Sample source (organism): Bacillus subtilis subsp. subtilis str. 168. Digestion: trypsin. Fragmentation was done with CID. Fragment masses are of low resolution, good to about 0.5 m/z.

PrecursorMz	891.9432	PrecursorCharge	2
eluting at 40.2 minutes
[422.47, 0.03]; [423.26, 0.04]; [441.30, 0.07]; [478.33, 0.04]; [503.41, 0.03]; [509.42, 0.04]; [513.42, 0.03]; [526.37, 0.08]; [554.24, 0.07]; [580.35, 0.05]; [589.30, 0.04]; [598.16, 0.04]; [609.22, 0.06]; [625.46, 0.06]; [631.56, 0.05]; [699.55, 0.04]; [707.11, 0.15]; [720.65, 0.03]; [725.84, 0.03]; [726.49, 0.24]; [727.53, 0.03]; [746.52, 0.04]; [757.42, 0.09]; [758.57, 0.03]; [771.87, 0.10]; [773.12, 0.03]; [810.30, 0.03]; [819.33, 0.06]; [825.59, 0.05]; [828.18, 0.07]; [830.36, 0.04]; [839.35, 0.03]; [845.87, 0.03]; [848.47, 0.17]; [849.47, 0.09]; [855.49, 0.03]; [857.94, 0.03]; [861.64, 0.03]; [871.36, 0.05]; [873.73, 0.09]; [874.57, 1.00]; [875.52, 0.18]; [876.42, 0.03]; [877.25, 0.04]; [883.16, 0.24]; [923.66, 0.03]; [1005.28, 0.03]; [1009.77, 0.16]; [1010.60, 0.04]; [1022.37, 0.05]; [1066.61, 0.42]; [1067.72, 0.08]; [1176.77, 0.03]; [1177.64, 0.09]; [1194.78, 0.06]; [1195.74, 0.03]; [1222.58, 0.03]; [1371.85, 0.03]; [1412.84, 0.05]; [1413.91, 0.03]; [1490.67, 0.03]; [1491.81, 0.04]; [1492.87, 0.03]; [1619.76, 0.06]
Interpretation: QLESMQGPSVTVNHQK, confident
Calculated monoisotopic mass: 1781.8730 Da
Intensity explained: 50%
Interpreted peaks:
  526.37 y4
  625.46 y5
  726.49 y6
  825.59 y7
  1009.77 y9
  1066.61 y10
  1194.78 y11
  1412.84 y13
  707.11 y13^2
  771.87 y14^2
  828.18 y15^2
  589.30 b5
  871.36 b8
  1371.85 b13
  509.42 y4-17
  1176.77 y11-18
  1177.64 y11-17
  441.30 b4-17
  699.55 b6-18
  757.42 b7-17
  1491.81 b14-17
  1619.76 b15-17
  746.52 a7
  883.16 p-18^2
  727.53 y6 isotope
  758.57 b7-17 isotope
  1010.60 y9 isotope
  1067.72 y10 isotope
  1195.74 y11 isotope
  1413.91 y13 isotope
  1492.87 b14-17 isotope